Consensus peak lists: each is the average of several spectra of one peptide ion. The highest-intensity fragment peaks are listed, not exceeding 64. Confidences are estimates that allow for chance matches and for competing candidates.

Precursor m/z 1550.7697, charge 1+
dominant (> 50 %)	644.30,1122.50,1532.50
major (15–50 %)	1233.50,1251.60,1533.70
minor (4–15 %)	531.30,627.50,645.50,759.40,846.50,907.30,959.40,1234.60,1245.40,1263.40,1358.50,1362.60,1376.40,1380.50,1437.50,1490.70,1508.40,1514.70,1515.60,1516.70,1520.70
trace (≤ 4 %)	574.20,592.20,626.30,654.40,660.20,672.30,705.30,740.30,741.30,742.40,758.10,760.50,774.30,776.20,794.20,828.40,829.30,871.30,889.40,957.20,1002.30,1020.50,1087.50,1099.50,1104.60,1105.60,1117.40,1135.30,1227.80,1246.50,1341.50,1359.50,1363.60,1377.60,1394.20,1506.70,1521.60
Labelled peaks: 644.30: y5, 1122.50: y9, 1233.50: y10-18, 1234.60: y10-18 M+1, 1251.60: y10, 1362.60: y11-18, 1363.60: y11-18 M+1, 1380.50: y11, 1532.50: p-18
Putative peptide: IGEEYISDLDQLR
Reliability: near certain
Modifications: none
Theoretical neutral mass: 1549.7624 Da
Intensity explained: 58%
Bonds covered: 4 of 12
Protein: Glycogen phosphorylase, muscle form (Pygm, P09812)
Position in protein: 508-520
Organism: Rattus norvegicus
Residues the ladder does not order: I1-G2, Y5-D8, L9-R13

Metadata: The sample was prepared from Rattus norvegicus. Fragmentation method: CID. Low-resolution MS/MS; allow 0.5 m/z on fragment masses.